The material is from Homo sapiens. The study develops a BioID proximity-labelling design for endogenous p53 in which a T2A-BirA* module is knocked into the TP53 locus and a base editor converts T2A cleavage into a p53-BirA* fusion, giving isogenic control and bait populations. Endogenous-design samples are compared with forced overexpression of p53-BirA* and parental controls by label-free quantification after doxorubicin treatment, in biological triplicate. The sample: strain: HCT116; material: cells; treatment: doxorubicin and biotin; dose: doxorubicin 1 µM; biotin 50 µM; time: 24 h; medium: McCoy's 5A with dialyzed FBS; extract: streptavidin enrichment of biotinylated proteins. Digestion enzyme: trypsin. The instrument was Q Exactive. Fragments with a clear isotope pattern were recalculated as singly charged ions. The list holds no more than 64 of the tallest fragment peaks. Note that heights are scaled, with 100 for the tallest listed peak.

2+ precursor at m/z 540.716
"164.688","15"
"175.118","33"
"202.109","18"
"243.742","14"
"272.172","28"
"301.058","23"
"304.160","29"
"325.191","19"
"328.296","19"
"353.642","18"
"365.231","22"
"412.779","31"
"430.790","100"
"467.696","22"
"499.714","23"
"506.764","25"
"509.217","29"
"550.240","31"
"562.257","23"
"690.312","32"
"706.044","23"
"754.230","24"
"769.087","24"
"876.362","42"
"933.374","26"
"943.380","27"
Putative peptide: M[+15.9949]GGEQEEER - 99%
Cleavages seen: 6 of 8
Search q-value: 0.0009
Observed mass: 1079.417 Da
Order not shown by the fragments: G3-E4
Matched peaks:
* 876.362 = y(7)
* 175.118 = y(1)
* 690.312 = y(5)
* 304.160 = y(2)
* 933.374 = y(8)
* 562.257 = y(4)